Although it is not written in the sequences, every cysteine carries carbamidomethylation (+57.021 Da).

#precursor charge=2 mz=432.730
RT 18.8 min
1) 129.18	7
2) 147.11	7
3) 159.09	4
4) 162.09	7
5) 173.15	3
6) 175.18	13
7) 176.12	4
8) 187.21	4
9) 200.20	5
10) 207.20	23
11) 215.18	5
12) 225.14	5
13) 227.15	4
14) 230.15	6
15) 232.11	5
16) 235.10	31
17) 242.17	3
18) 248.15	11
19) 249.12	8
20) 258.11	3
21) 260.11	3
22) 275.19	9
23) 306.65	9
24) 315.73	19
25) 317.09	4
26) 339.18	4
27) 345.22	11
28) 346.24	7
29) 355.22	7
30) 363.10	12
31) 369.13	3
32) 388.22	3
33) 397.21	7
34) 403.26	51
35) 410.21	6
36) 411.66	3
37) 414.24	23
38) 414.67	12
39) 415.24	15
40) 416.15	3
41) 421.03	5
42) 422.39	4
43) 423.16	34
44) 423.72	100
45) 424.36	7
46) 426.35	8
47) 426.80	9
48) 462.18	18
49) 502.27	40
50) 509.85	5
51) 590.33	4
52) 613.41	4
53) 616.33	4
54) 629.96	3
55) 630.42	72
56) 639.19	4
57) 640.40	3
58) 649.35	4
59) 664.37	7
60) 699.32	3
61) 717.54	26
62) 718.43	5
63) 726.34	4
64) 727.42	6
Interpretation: FSQVGAGAK, probability 0.99
Molecular formula: C38H61N11O12 | Intensity explained: 57% | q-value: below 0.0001 | Source protein: Uncharacterized protein (AB1Y20_020754, A0AB34JY42) | Order not fixed by the main ion series: G5-A6, G7-A8
Ions assigned:
mz,ion
147.11,y1
275.19,y3
403.26,y5
502.27,y6
630.42,y7
315.73,y7^2
717.54,y8
235.10,b2
363.10,b3
462.18,b4
590.33,b6
200.20,y2-H2O
258.11,y3-NH3
345.22,b3-H2O
207.20,a2
423.72,parent-H2O^2

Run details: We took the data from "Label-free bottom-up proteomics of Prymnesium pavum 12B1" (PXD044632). Species sampled: Prymnesium parvum. Sample details: strain: 12B1; material: lyophilized cell pellet; extract: tryptic peptides (urea/SDS lysate). Proteolysis: trypsin. Acquired on Orbitrap Fusion with CID. Fragment m/z values are accurate only to about 0.5.